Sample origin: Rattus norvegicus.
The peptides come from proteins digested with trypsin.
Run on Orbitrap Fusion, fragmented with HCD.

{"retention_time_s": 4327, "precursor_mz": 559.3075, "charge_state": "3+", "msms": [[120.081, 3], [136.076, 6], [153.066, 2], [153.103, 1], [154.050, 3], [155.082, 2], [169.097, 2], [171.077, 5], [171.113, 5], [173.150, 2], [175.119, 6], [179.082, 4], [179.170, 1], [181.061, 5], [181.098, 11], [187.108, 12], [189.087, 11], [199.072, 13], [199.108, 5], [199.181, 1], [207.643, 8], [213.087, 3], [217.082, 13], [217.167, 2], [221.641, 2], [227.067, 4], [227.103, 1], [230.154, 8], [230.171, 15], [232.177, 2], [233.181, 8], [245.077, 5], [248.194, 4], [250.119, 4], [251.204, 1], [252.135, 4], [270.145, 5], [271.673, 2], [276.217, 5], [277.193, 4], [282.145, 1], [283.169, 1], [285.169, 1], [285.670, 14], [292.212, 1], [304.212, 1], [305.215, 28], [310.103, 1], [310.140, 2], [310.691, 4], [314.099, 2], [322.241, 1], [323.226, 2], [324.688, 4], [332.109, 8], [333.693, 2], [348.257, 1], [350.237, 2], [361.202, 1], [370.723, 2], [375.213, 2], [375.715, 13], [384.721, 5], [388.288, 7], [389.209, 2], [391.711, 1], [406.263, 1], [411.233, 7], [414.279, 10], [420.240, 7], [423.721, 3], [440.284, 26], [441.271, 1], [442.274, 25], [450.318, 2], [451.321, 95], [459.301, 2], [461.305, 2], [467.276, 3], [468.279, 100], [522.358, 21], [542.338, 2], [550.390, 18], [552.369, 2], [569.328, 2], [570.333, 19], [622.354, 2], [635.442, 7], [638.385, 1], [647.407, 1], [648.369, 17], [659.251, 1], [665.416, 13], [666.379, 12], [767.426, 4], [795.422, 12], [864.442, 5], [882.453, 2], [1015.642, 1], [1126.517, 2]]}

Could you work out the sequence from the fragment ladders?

The precursor at m/z 559.3075 with charge 3+ has a neutral mass of 1674.901 Da.

The y-ion series, read from the C-terminus, with a start of 19.018 (water plus a proton):
y1 451.321: +432.303 = K(+304.21)
y2 550.390: +99.069 = V
y3 665.416: +115.026 = D
From the end of the y ladder to the whole peptide (MH+): 1010.49 = an unread stretch

b ladder, read from the N-terminal end, beginning with a proton (1.007):
b1 468.279: +467.272 = Y with the terminal +304.21
b3 666.379: +198.100 = possibly P + T (order not shown)
b4 795.422: +129.043 = E
b5 882.453: +87.031 = S
b7 1126.517: +244.064 = possibly D + E (order not shown)
From the last b ion to the whole peptide (MH+, less water): 531.38 = possibly K(+304.21) + V (order not shown)

From b 882.453, y 665.416 and the neutral mass: 129.05 = E

Combined: [TMTpro]-Y[198.100 Da]ESEDVK[TMTpro]. These steps give only the mass of each gap.

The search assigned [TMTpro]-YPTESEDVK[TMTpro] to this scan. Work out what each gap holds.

The gap of 198.100 is PT, calculated 198.100.
Whole peptide: calculated 1674.896 Da, measured 1674.901.

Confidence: very high
What each peak is: 468.279 b1 | 451.321 y1 | 305.215 cleaved tag | 440.284 a1 | 550.390 y2 | 648.369 b3-H2O | 665.416 y3 | 217.082 internal ES | 199.072 internal ES-H2O | 666.379 b3 | 795.422 b4 | 189.087 internal ES-CO | 181.098 internal PT-H2O | 332.109 internal SED | 136.076 Imm-Y | 864.442 b5-H2O | 199.108 internal PT | 245.077 internal ED | 171.113 internal PT-CO | 767.426 a4 | 227.067 internal ED-H2O | 882.453 b5 | 1126.517 b7 | 314.099 internal SED-H2O | 638.385 a3 | 659.251 internal PTESED | 647.407 y3-H2O